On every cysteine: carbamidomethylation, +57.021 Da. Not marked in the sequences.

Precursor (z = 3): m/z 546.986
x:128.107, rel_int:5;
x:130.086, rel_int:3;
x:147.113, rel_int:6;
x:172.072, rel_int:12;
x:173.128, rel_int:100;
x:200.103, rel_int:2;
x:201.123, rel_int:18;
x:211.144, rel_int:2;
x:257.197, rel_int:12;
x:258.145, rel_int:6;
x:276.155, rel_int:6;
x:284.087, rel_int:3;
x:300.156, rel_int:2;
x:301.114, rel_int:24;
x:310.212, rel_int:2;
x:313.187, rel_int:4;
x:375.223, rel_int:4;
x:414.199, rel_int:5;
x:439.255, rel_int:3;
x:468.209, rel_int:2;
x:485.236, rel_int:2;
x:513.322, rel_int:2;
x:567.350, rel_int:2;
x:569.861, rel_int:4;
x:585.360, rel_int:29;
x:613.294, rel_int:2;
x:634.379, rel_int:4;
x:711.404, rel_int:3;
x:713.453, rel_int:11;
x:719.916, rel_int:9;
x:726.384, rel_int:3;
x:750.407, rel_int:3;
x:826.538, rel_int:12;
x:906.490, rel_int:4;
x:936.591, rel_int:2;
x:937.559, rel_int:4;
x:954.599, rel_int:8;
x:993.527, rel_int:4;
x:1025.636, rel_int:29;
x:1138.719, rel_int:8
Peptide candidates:
1. TVNGEIAQLKPLVEK	99%
PTMs: none | Elemental formula: C73H127N19O23 | Protein match: EDE1 protein (SMACR_08160, A0A8S8ZCT8) | Taxon: Sordaria macrospora | Neutral mass: 1637.936 Da | Stretches of unproven order: T1-V2, N3-G4, P11-L12
Peaks accounted for: y1-NH3 = 130.086; y1 = 147.113; internal NG = 172.072; a2 = 173.128; internal AQ = 200.103; b2 = 201.123; internal PL = 211.144; y2-H2O = 258.145; y2 = 276.155; internal GEI = 300.156; internal NGE = 301.114; internal PLV = 310.212; internal IAQ = 313.187; y3 = 375.223; internal NGEI = 414.199; internal PLVE = 439.255; y9(2+) = 513.322; y5-H2O = 567.350; y10(2+) = 569.861; y5 = 585.360; y11(2+) = 634.379; y13-NH3(2+) = 711.404; y6 = 713.453; y13(2+) = 719.916; y7 = 826.538; y8-H2O = 936.591; y8 = 954.599; y9 = 1025.636; y10 = 1138.719

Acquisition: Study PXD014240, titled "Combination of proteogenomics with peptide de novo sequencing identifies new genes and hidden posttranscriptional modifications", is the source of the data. Sampled organism(s): Sordaria macrospora. Experimental condition: strain: R19027 (wild type); genotype: wild type; genome: PRJNA391581; material: mycelium; time: 7 days; medium: BMM liquid medium; method: trypsin digestion, pH 8. Digestion: trypsin.